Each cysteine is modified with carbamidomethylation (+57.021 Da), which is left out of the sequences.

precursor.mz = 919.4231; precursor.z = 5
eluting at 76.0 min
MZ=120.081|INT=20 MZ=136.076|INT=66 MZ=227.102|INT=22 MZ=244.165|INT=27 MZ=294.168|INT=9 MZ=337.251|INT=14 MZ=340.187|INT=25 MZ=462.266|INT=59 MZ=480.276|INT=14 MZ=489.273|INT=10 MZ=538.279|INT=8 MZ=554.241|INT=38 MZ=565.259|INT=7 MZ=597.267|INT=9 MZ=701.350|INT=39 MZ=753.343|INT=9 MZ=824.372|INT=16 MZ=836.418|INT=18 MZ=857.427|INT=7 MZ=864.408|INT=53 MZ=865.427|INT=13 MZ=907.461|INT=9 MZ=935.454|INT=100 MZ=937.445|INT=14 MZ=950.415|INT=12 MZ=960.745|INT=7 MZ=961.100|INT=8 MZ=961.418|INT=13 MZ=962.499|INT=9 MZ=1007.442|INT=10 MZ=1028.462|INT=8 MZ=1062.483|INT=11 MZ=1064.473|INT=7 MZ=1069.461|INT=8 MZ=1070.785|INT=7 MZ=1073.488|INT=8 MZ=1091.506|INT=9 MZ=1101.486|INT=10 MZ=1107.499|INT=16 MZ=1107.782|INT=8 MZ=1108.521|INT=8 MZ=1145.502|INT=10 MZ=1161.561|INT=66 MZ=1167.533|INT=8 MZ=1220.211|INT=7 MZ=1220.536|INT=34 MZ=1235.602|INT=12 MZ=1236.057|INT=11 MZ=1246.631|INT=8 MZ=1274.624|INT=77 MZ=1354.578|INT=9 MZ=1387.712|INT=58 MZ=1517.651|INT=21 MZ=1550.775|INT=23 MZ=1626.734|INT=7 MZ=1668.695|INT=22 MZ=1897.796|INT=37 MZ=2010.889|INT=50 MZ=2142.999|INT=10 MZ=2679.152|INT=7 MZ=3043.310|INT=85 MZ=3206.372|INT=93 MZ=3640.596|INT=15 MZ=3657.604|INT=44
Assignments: 120.081: imm. F, 136.076: imm. Y, 227.102: internal PE, 244.165: y2, 294.168: b2, 340.187: internal PEL, 701.350: b5, 836.418: a6, 857.427: b13++, 864.408: b6, 907.461: a7, 935.454: b7, 960.745: y24+++, 962.499: y8, 1062.483: y18++, 1069.461: y26+++, 1161.561: b9, 1220.211: y30+++, 1246.631: a10, 1274.624: b10, 1387.712: b11, 1550.775: b12, 1668.695: y14, 1897.796: y16, 2010.889: y17, 3043.310: y25, 3206.372: y26, 3640.596: y30-H2O
Proposed peptide: RHPYFYAPELLYYAEQYNEILTQCCAEADKESCLTPK, carrying a sodium ion in place of a proton (+21.982 Da) at an undetermined site
Confidence: 40%
Competing matches: anything else - 60%
Measured neutral mass: 4592.079 Da

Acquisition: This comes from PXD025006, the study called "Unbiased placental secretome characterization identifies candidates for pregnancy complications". The sample was prepared from Mus musculus. The study characterises the proteins secreted by mouse placental endocrine (junctional zone) trophoblasts to build a placental secretome map and find candidate biomarkers of pregnancy complications. Conditioned media and cells of primary trophoblast cultures, FACS-sorted endocrine trophoblasts, and plasma from pregnant and non-pregnant mice were analysed by LC-MS/MS. Proteins were digested with trypsin. The mass spectrometer used for acquisition was Q Exactive.